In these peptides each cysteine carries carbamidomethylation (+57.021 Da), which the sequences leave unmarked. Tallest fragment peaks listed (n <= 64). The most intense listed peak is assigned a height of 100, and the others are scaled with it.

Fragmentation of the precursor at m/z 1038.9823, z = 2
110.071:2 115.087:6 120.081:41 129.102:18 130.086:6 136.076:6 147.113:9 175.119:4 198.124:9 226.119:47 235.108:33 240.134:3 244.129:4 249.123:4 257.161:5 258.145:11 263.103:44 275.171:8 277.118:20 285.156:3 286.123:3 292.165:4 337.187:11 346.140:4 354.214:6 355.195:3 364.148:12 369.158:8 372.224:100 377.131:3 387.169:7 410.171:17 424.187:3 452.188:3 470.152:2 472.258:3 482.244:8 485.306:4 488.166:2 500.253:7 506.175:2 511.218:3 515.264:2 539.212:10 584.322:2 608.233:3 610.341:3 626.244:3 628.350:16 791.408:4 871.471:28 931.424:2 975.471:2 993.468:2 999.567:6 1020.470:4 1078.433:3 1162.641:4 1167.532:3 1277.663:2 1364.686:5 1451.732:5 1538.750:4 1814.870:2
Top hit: DFFESSSDYKPGMTIPQK
Est. probability: 0.99
Alternative assignments: none
PTMs: none | Chemical formula: C93H137N21O31S | Error: -0.5 ppm | Measured neutral mass: 2075.950 Da
Peak identities: {"F immonium": 120.081, "y1-H2O": 129.102, "y1-NH3": 130.086, "Y immonium": 136.076, "y1": 147.113, "internal-PQ-CO": 198.124, "internal-PQ": 226.119, "a2": 235.108, "internal-FE-CO": 249.123, "y2-H2O": 257.161, "y2-NH3": 258.145, "b2": 263.103, "y2": 275.171, "internal-FE": 277.118, "internal-PGM": 286.123, "internal-YK": 292.165, "internal-FES-H2O": 346.140, "y3-H2O": 354.214, "y3-NH3": 355.195, "internal-FES": 364.148, "y3": 372.224, "internal-SSSD": 377.131, "internal-PGMT": 387.169, "b3": 410.171, "internal-FFE": 424.187, "y4": 485.306, "internal-PGMTI": 500.253, "a4": 511.218, "b4": 539.212, "b5-H2O": 608.233, "b5": 626.244, "y8": 871.471, "y9": 999.567, "y11": 1277.663, "y12": 1364.686, "y13": 1451.732, "y14": 1538.750, "y16": 1814.870}

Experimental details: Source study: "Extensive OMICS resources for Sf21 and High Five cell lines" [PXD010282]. Species in the dataset: Spodoptera frugiperda and Trichoplusia ni. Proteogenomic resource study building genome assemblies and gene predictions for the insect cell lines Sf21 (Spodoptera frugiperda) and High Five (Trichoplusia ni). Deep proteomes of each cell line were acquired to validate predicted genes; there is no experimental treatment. Recorded for this sample: strain: Sf21; material: cells; extract: tryptic peptides, high pH reversed-phase prefractionated; method: MaxQuant Andromeda peak list, HCD FTMS. Digestion was done with trypsin. The software merged each recognised isotope cluster into one peak at charge 1.